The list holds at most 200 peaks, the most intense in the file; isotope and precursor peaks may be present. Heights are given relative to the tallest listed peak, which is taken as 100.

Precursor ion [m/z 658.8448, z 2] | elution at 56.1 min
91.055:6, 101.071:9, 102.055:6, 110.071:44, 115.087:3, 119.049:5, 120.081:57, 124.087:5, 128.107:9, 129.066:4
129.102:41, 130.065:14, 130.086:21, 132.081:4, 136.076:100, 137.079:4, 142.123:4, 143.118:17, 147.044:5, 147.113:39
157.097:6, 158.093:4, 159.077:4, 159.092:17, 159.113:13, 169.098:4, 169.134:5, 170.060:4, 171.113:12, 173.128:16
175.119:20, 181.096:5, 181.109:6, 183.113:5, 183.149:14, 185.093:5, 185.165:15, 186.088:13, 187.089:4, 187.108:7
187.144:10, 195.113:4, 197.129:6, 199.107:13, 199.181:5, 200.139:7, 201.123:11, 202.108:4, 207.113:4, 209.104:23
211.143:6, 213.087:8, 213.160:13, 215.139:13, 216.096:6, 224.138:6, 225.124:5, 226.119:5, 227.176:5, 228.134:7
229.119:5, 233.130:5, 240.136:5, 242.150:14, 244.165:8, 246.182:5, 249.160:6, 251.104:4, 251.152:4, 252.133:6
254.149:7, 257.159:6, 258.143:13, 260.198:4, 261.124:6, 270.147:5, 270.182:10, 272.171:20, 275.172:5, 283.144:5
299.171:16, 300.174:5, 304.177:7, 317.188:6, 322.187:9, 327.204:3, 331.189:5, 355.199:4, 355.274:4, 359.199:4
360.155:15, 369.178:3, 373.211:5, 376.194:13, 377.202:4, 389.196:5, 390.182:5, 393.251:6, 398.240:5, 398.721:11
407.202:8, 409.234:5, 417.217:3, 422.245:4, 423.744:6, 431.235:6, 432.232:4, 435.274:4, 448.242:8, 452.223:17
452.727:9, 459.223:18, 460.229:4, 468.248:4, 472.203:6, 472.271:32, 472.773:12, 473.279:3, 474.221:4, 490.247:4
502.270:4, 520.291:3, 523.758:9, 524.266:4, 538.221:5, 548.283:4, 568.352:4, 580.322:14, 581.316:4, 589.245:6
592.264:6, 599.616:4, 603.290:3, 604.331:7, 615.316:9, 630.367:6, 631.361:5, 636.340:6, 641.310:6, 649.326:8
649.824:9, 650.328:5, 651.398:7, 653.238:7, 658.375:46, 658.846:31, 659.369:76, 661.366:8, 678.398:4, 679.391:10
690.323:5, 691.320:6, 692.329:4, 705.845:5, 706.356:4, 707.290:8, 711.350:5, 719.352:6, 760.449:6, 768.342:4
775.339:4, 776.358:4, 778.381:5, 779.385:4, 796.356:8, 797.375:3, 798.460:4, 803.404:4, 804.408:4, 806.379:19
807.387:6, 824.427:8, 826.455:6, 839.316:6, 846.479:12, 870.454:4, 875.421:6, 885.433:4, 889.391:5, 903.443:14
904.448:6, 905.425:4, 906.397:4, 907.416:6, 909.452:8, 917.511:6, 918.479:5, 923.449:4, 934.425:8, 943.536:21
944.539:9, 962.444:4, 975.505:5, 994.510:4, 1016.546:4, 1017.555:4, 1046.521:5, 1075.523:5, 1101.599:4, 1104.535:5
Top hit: VLGIQVDTDGSGR
Estimated probability: 0.90
Modified residues: none
Elemental formula: C54H93N17O21
Explained intensity: 10%
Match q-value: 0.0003
Matched peaks:
- y1, 175.119
- y4, 376.194
- y6, 592.264
- y7, 707.290
- y8, 806.379
- y9, 934.425
- y11, 1104.535
- b2, 213.160
- b3, 270.182
- b8, 826.455
- y1-NH3, 158.093
- a2, 185.165
- p 2+, 658.846
- imm. Q, 101.071
- y8 M+1, 807.387

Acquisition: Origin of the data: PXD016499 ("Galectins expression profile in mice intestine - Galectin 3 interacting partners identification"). Organism(s): Mus musculus. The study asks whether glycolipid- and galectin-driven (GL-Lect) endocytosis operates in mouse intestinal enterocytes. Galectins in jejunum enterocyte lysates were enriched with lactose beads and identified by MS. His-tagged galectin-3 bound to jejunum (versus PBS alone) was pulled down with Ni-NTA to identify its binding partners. Sample details: strain: C57BL/6; material: jejunum enterocytes. The proteins had been digested by trypsin. Fragmentation mode: HCD.